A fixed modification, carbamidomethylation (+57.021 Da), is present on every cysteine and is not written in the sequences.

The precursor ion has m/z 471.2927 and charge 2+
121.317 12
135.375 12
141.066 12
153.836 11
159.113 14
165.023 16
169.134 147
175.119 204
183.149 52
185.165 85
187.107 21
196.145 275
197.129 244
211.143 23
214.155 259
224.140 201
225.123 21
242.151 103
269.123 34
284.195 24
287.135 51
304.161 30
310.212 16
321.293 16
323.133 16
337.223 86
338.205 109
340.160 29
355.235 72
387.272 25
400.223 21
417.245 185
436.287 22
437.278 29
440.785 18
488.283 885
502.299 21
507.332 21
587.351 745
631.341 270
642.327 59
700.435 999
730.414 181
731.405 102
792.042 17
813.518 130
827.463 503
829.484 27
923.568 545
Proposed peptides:
* QLLVAIER (0.50)
* QLLVALER (0.50)
Mass alone cannot separate the I and L versions.
Observed mass: 940.571 Da
Assigned peaks (top candidate): y1 175.119 | a2 214.155 | b2-18 224.140 | b2-17 225.123 | b2 242.151 | LVA internal 284.195 | y2-17 287.135 | y2 304.161 | b3-18 337.223 | b3-17 338.205 | b3 355.235 | y3-17 400.223 | y3 417.245 | b4-18 436.287 | b4-17 437.278 | y4 488.283 | b5-18 507.332 | y5 587.351 | y6 700.435 | y7 813.518

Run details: The study's record names Spodoptera frugiperda and Trichoplusia ni. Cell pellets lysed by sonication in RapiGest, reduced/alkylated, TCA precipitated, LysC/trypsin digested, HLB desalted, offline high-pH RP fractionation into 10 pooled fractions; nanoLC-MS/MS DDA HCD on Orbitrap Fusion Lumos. Experimental condition: strain: High Five; material: cells; extract: tryptic peptides, high pH reversed-phase prefractionated; method: MaxQuant Andromeda peak list, HCD FTMS. The digest was prepared with trypsin. Fragments with a clear isotope pattern were recalculated as singly charged ions.